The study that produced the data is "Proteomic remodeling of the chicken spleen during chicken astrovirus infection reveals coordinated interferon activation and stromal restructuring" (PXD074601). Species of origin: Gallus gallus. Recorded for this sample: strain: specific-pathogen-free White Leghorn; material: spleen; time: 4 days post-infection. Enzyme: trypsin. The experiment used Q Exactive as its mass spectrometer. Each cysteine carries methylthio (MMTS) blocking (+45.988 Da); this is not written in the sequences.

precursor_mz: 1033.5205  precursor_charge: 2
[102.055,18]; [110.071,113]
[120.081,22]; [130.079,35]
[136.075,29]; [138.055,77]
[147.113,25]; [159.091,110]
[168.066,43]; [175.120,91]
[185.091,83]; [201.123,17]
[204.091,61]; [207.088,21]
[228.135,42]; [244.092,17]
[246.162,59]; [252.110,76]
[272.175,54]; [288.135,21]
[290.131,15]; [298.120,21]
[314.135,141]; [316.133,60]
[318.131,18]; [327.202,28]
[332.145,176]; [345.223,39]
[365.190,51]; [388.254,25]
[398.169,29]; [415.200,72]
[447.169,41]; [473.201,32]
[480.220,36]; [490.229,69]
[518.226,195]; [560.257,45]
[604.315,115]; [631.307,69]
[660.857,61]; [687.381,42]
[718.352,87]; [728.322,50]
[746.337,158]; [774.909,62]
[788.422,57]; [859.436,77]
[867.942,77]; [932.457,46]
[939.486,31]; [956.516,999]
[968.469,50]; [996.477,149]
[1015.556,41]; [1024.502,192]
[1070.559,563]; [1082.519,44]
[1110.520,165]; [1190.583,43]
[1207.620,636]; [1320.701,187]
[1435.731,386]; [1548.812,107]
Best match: TTEWIDIHNPATNEVVAR (very high)
Calculated mass: 2065.0229 Da; Backbone bonds with an ion: 11 of 17; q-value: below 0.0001; Taxon: Gallus gallus; Order not shown by the fragments: T1-E3, P10-A11, N13-V15, V16-A17
Labelled peaks:
[102.055,18] "immonium E"; [110.071,113] "immonium H"
[120.081,22] "?"; [130.079,35] "?"
[136.075,29] "?"; [138.055,77] "?"
[147.113,25] "?"; [159.091,110] "immonium W"
[168.066,43] "?"; [175.120,91] "y1"
[185.091,83] "b2-H2O"; [201.123,17] "?"
[204.091,61] "?"; [207.088,21] "?"
[228.135,42] "?"; [244.092,17] "NE internal"
[246.162,59] "?"; [252.110,76] "HN internal"
[272.175,54] "?"; [288.135,21] "?"
[290.131,15] "?"; [298.120,21] "?"
[314.135,141] "b3-H2O"; [316.133,60] "?"
[318.131,18] "?"; [327.202,28] "?"
[332.145,176] "b3"; [345.223,39] "y3"
[365.190,51] "?"; [388.254,25] "?"
[398.169,29] "?"; [415.200,72] "WID internal"
[447.169,41] "?"; [473.201,32] "?"
[480.220,36] "DIHN internal"; [490.229,69] "a4"
[518.226,195] "b4"; [560.257,45] "?"
[604.315,115] "y11++"; [631.307,69] "b5"
[660.857,61] "y12++"; [687.381,42] "y6"
[718.352,87] "?"; [728.322,50] "b6-H2O"
[746.337,158] "b6"; [774.909,62] "y14++"
[788.422,57] "y7"; [859.436,77] "?"
[867.942,77] "y15++"; [932.457,46] "?"
[939.486,31] "y9-NH3"; [956.516,999] "y9"
[968.469,50] "?"; [996.477,149] "b8"
[1015.556,41] "?"; [1024.502,192] "parent-H2O++"
[1070.559,563] "y10"; [1082.519,44] "a9"
[1110.520,165] "b9"; [1190.583,43] "y11-NH3"
[1207.620,636] "y11"; [1320.701,187] "y12"
[1435.731,386] "y13"; [1548.812,107] "y14"